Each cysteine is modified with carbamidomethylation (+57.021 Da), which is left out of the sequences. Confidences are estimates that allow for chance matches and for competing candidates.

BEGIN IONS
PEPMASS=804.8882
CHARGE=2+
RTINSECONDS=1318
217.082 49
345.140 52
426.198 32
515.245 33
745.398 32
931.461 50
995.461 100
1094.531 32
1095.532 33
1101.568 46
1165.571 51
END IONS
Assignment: SEAGVAVADM[Oxidation]YPNLR [good]
Mods: oxidation on M10
Molecular formula: C68H109N19O24S
Calculated monoisotopic mass: 1607.7614 Da
Precursor error: +0.3 ppm
Backbone bonds with an ion: 5 of 14
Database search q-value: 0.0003
Neutral mass: 1607.762 Da
Peaks accounted for:
995.461  y8
1094.531  y9
1165.571  y10
217.082  b2
345.140  b4
515.245  b6
745.398  y6-CH4SO
931.461  y8-CH4SO
1101.568  y10-CH4SO
426.198  b5-H2O
1095.532  y9 iso1

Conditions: Sample conditions: material: biological traces on historical clothing; extract: SDS-PAGE single band, trypsin digest. The digesting enzyme was trypsin. Instrument = Orbitrap Astral.